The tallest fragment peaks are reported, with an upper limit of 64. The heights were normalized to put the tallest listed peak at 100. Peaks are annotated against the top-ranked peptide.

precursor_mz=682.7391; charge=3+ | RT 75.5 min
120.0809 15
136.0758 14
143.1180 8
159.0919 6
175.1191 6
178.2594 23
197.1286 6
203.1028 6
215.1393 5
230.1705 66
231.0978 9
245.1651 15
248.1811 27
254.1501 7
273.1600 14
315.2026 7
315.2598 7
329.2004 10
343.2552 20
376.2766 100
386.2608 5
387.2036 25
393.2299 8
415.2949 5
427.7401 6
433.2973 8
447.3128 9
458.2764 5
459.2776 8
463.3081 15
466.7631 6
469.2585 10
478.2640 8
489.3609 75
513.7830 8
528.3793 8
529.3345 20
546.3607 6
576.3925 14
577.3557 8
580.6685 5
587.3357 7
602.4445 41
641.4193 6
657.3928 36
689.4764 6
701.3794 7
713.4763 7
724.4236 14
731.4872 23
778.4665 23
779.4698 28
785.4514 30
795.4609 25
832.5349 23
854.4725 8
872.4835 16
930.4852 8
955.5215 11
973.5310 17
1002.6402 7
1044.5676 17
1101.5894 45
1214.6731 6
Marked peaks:
y1 +K[TMT6plex]: 376.28
y2 +L: 489.36
y3 +L: 602.44
y4 +E: 731.49
y5 +T: 832.53
y7 +GL: 1002.64
b1 +[TMT6plex]-L: 343.26
b2 +W: 529.33
b3 +Q: 657.39
b4 +Q: 785.45
b5 +S: 872.48
b6 +T: 973.53
b7 +A: 1044.57
b8 +G: 1101.59
b9 +L: 1214.67
y4-H2O: 713.48
b5-H2O: 854.47
b6-H2O: 955.52
a1: 315.26
LT-H2O internal: 197.13
TE-CO internal: 203.10
LT internal: 215.14
TE internal: 231.10
imm. W: 159.09
cleaved tag: 230.17
Matches:
- [TMT6plex]-LWQQSTAGLTELLK[TMT6plex]: 99%
Formula: C88[13C]8H158N20[15N]2O26; Calculated monoisotopic mass: 2045.1927 Da; Mass error: +1.4 ppm; Share of listed intensity explained: 58%; Bonds covered: 13 of 13; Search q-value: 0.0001; Stretches of unproven order: none

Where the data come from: The sample analysed here came from Cricetulus griseus. RIPA lysis, DTT/iodoacetamide, SP3 cleanup, on-bead trypsin digestion, TMT10plex labelling, pooling, basic reversed-phase fractionation into 24 fractions; nanoLC C18 90 min gradient, Orbitrap Fusion Lumos, data-dependent top-15 HCD MS2. Cleaved with trypsin. Recorded with HCD fragmentation (instrument: Orbitrap Fusion Lumos).